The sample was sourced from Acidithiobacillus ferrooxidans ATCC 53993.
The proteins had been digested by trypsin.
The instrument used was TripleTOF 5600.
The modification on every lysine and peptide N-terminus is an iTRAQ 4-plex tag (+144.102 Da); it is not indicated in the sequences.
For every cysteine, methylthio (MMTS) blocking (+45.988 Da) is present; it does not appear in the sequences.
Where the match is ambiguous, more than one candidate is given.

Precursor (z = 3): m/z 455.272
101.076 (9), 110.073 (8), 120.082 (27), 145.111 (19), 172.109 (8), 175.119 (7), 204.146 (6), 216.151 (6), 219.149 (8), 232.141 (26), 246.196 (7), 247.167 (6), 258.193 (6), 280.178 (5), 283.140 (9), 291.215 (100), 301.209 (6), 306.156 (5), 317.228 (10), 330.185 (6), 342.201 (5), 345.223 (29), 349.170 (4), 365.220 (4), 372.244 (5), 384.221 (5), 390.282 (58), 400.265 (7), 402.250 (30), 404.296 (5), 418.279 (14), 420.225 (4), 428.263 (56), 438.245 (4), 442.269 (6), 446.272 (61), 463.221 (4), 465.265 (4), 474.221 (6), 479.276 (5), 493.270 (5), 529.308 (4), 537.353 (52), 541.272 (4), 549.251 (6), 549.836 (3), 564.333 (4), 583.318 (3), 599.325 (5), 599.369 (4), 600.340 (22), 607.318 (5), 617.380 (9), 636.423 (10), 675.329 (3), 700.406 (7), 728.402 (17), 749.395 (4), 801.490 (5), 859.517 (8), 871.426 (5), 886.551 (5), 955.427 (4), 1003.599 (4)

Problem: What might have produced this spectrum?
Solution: SLTPGQVFVK, 0.99

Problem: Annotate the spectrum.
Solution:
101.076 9 none
110.073 8 none
120.082 27 imm F
145.111 19 none
172.109 8 none
175.119 7 none
204.146 6 a1
216.151 6 none
219.149 8 none
232.141 26 b1
246.196 7 none
247.167 6 none
258.193 6 none
280.178 5 none
283.140 9 internal-PGQ
291.215 100 y1
301.209 6 none
306.156 5 none
317.228 10 a2
330.185 6 none
342.201 5 none
345.223 29 b2
349.170 4 none
365.220 4 none
372.244 5 none
384.221 5 none
390.282 58 y2
400.265 7 none
402.250 30 none
404.296 5 none
418.279 14 a3
420.225 4 none
428.263 56 b3-H2O
438.245 4 none
442.269 6 none
446.272 61 b3
463.221 4 none
465.265 4 none
474.221 6 none
479.276 5 none
493.270 5 none
529.308 4 none
537.353 52 y3
541.272 4 none
549.251 6 none
549.836 3 none
564.333 4 none
583.318 3 none
599.325 5 none
599.369 4 none
600.340 22 b5
607.318 5 none
617.380 9 none
636.423 10 y4
675.329 3 none
700.406 7 a6
728.402 17 b6
749.395 4 none
801.490 5 none
859.517 8 none
871.426 5 none
886.551 5 none
955.427 4 none
1003.599 4 none

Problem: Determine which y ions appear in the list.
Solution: y1, y2, y3 and y4.

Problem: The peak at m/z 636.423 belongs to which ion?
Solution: The ion observed at m/z 636.423 is y4. It represents the last 4 residues (VFVK), charge 1+.